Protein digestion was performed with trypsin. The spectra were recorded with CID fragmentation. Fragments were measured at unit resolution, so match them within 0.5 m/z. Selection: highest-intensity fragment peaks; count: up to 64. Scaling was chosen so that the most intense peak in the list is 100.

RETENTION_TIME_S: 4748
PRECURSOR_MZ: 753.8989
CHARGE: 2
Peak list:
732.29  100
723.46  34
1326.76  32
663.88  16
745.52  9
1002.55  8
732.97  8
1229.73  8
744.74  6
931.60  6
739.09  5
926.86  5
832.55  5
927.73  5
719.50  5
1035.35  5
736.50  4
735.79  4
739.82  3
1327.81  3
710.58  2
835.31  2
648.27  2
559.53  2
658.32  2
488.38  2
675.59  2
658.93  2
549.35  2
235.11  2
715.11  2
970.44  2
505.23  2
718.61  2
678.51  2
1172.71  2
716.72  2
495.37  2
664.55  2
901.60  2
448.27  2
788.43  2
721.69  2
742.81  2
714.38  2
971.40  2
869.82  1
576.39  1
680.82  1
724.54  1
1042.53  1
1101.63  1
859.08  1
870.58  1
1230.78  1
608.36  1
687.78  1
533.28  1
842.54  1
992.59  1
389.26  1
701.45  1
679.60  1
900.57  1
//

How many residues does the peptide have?
Residue count: 15.

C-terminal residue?
K = lysine.

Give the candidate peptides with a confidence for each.
[Carbamyl]-HPGAVAVLAVTDEGK
Certainty: 90%
Lower-ranked matches: none close

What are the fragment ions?
448.27 → y4
549.35 → y5
648.27 → y6
663.88 → y14++
675.59 → b7
719.50 → y7
832.55 → y8
931.60 → y9
1002.55 → y10
1229.73 → y13
1230.78 → y13 13C
1326.76 → y14
1327.81 → y14 13C

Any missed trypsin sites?
No site was missed.